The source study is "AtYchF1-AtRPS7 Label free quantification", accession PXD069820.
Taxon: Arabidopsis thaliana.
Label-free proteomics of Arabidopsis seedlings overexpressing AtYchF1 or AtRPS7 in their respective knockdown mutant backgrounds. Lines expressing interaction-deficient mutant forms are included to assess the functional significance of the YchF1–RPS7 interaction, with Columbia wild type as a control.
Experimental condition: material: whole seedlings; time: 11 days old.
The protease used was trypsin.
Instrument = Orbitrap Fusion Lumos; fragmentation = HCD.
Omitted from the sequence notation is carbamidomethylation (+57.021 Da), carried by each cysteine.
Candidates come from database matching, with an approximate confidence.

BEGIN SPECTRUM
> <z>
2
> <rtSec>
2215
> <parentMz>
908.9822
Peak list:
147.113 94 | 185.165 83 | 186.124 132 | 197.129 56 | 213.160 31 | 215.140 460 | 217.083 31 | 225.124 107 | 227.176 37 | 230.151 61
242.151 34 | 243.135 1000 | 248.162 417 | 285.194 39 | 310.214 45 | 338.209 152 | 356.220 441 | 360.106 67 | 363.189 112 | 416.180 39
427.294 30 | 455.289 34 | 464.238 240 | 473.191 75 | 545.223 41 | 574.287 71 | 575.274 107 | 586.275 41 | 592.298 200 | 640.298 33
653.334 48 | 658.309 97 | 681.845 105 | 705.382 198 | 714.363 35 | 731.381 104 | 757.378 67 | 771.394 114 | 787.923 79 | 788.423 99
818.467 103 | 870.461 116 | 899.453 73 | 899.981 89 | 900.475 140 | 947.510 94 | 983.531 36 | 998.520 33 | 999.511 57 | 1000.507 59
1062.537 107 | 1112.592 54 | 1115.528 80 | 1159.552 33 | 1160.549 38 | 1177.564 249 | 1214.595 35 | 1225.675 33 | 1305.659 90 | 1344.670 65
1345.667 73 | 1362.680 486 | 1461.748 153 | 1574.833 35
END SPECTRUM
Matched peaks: y1 = 147.113, y2 = 248.162, y3 = 363.189, y4 = 464.238, y5 = 592.298, y6 = 705.382, y7 = 818.467, y8 = 947.510, y9 = 1062.537, y10 = 1177.564, y11 = 1305.659, y11++ = 653.334, y12 = 1362.680, y12++ = 681.845, y13 = 1461.748, y13++ = 731.381, y14 = 1574.833, y14++ = 787.923, b2 = 243.135, b3 = 356.220, b4 = 455.289, b8 = 870.461, b9 = 999.511, b10 = 1112.592, b11 = 1225.675, y2-H2O = 230.151, y5-H2O = 574.287, y5-NH3 = 575.274, y10-H2O = 1159.552, y10-NH3 = 1160.549, y12-H2O = 1344.670, y12-NH3 = 1345.667, b2-H2O = 225.124, b3-H2O = 338.209, a2 = 215.140, a4 = 427.294, prec-H2O++ = 899.981, prec-NH3++ = 900.475, int LV-CO = 185.165, int GK = 186.124, int LV = 213.160, int TD = 217.083, int LL = 227.176, int LQ = 242.151, int VGK = 285.194, int DDE = 360.106, int GKDD = 416.180, int DDEL = 473.191, y14++ isotope = 788.423, b9 isotope = 1000.507
Potential peptides:
* ELLVGKDDELLQTDTK: 0.99
Modified residues: none | Formula: C78H133N19O30 | Calculated mass: 1815.9466 Da | Mass error: +1.8 ppm | Intensity explained: 90% | Bonds covered: 14 of 15 | Residues the ladder does not order: E1-L2